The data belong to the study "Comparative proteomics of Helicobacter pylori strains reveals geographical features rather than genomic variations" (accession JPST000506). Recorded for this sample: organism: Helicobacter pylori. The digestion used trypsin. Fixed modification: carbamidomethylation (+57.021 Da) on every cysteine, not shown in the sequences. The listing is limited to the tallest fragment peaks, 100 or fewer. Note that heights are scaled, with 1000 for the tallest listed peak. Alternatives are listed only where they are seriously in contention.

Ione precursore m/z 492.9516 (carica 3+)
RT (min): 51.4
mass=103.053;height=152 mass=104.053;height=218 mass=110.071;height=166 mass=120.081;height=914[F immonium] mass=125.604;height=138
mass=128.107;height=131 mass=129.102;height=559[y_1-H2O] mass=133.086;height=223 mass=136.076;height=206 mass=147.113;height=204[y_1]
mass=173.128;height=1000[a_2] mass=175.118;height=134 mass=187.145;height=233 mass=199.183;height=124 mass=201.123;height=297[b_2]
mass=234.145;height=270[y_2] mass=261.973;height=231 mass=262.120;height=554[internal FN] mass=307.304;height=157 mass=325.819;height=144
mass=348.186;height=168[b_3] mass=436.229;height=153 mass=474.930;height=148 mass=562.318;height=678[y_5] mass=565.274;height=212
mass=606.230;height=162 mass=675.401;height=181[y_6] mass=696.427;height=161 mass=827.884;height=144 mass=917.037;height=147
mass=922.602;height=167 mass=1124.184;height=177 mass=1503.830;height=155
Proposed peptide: TVFNLNLITLNSK
Conf.: almost certain
Precursor mass error: -1.2 ppm
Explained intensity: 55%
Cleavages seen: 6 of 12
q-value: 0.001
From protein: Tol-Pal system protein TolB (tolB, O25751)
Location: 345-357
Species: Helicobacter pylori
Residues whose order the peaks leave open: T1-V2, N4-L7, T9-N11